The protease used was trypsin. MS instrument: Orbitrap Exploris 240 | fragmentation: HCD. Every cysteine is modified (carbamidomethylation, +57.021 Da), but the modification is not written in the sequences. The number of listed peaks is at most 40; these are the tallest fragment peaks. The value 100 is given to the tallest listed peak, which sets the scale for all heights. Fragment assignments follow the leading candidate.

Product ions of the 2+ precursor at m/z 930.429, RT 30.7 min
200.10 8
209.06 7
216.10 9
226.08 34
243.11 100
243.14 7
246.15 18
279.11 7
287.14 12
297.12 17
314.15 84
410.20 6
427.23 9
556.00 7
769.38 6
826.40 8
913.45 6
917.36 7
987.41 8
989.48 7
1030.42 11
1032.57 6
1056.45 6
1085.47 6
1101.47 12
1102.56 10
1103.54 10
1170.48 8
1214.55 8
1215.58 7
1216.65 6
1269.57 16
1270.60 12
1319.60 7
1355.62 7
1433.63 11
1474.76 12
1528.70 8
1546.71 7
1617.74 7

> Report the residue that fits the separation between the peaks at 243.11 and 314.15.
The distance between the peaks is 71.04, which fits the residue mass of alanine (A), 71.04.

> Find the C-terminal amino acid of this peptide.
Glutamine, Q.

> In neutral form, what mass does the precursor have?
M = (m/z − 1.00728) × 2 = 1858.843 Da.

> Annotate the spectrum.
y2 +VQ at 246.15, y7 at 769.38, y8 +G at 826.40, y9 +Y at 989.48, y12 +TDN at 1319.60, y13 +N at 1433.63, y14 +L at 1546.71, y15 +A at 1617.74, b2 +NQ at 243.11, b3 +A at 314.15, b4 +L at 427.23, y14-H2O at 1528.70, b2-NH3 at 226.08, b3-NH3 at 297.12, b4-NH3 at 410.20, internal-QA at 200.10, internal-NT at 216.10

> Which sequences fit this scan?
NQALNTDNYGHDLASVQ
Chance of being right: 0.99

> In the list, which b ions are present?
b2, b3 and b4.